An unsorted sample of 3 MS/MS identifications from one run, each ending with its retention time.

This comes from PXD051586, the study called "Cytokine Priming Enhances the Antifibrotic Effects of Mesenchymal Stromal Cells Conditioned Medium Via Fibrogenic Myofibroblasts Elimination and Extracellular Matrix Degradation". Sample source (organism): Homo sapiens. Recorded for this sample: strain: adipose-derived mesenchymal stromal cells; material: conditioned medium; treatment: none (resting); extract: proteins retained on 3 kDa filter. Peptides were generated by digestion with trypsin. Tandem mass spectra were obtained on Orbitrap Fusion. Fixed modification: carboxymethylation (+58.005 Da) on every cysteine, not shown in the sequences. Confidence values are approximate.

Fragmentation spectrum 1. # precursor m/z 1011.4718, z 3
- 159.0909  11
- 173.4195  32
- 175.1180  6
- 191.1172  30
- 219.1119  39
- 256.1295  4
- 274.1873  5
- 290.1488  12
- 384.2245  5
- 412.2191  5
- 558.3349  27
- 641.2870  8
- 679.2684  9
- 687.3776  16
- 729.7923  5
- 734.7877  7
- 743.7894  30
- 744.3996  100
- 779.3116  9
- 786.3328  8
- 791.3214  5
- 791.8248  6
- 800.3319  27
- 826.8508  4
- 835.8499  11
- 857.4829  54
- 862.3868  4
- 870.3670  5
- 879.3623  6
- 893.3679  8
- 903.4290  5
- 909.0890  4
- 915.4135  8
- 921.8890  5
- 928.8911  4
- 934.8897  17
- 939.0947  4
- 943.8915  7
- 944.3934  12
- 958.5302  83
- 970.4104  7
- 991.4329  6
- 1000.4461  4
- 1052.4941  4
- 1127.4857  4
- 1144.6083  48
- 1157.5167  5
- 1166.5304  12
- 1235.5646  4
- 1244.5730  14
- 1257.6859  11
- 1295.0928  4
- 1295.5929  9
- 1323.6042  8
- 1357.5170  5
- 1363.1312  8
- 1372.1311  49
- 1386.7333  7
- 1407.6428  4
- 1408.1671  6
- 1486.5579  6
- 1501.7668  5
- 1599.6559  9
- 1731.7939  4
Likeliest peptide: AFAPGTGVGGDSHFDDDELWTLGEGQVVR (prob. 99%)
What each peak is:
m/z 159.0909: imm(W)
m/z 175.1180: y1
m/z 191.1172: a2
m/z 219.1119: b2
m/z 256.1295: int. PGT
m/z 274.1873: y2
m/z 290.1488: b3
m/z 384.2245: int. GQVV
m/z 412.2191: int. PGTGV
m/z 558.3349: y5
m/z 687.3776: y6
m/z 744.3996: y7
m/z 857.4829: y8
m/z 879.3623: b18-H2O^2
m/z 958.5302: y9
m/z 1144.6083: y10
m/z 1157.5167: y21-H2O^2
m/z 1166.5304: y21^2
m/z 1235.5646: y23-H2O^2
m/z 1244.5730: y23^2
m/z 1257.6859: y11
m/z 1295.0928: y24^2
m/z 1295.5929: y24^2 iso1
m/z 1323.6042: y25^2
m/z 1363.1312: y26-H2O^2
m/z 1372.1311: y26^2
m/z 1386.7333: y12
m/z 1407.6428: y27^2
m/z 1501.7668: y13
Eluted at 97.6 min

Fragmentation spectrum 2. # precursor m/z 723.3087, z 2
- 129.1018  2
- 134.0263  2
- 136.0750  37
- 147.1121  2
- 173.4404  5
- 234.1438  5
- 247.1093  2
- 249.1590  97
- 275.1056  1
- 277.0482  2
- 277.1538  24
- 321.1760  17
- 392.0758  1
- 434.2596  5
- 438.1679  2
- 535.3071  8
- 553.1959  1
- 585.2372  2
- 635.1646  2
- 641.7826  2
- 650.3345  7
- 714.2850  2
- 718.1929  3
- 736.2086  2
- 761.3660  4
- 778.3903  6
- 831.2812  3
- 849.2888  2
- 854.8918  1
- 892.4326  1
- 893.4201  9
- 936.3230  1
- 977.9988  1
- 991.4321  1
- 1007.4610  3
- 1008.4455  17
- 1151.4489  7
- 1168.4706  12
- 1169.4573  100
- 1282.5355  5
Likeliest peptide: YICDN(+0.98)QDTISSK (prob. 98%)
What each peak is:
m/z 129.1018: y1-H2O
m/z 136.0750: imm(Y)
m/z 147.1121: y1
m/z 234.1438: y2
m/z 247.1093: int. IC-CO
m/z 249.1590: a2
m/z 275.1056: int. IC
m/z 277.0482: int. CD
m/z 277.1538: b2
m/z 321.1760: y3
m/z 392.0758: int. CDN(+0.98)
m/z 434.2596: y4
m/z 438.1679: b3
m/z 535.3071: y5
m/z 553.1959: b4
m/z 585.2372: y10^2
m/z 650.3345: y6
m/z 761.3660: y7-NH3
m/z 778.3903: y7
m/z 893.4201: y8
m/z 1008.4455: y9
m/z 1151.4489: y10-H2O
m/z 1169.4573: y10
m/z 1282.5355: y11
Eluted at 33.9 min

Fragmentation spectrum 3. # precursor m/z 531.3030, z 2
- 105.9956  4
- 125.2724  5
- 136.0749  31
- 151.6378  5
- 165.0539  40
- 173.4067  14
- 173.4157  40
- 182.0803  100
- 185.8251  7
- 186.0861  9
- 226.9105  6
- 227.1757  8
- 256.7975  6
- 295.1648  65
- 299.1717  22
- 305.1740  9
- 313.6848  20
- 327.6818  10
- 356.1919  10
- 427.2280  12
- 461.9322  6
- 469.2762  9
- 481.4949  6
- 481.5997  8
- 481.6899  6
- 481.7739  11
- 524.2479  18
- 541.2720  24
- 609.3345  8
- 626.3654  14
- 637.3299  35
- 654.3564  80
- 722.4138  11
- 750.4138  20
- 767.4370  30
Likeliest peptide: NALQNIILY (prob. 99%)
What each peak is:
m/z 136.0749: imm(Y)
m/z 182.0803: y1
m/z 186.0861: b2
m/z 227.1757: int. II
m/z 295.1648: y2
m/z 299.1717: b3
m/z 356.1919: int. LQN
m/z 427.2280: b4
m/z 469.2762: int. LQNI
m/z 524.2479: b5-NH3
m/z 541.2720: b5
m/z 637.3299: b6-NH3
m/z 654.3564: b6
m/z 750.4138: b7-NH3
m/z 767.4370: b7
Eluted at 105.3 min